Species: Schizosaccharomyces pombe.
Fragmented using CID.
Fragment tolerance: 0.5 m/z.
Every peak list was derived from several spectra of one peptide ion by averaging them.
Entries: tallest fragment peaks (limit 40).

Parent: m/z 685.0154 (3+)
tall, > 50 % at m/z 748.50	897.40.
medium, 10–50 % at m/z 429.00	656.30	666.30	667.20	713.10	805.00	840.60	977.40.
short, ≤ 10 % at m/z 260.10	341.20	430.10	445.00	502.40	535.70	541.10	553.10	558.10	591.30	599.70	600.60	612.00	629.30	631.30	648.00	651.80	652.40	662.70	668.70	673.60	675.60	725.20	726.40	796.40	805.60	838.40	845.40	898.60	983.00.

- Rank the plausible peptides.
  VC[+57.0215]NALALLQC[+57.0215]IASHPETR
Conf.: firm

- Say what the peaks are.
  897.40	y(16)^2
748.50	y(13)^2
805.00	y(14)^2
840.60	y(15)^2
713.10	y(12)^2
656.30	y(11)^2
977.40	y(17)^2
599.70	y(10)^2
535.70	y(9)^2
502.40	y(4)
260.10	b(2)
629.30	b(6)
838.40	b(8)-NH3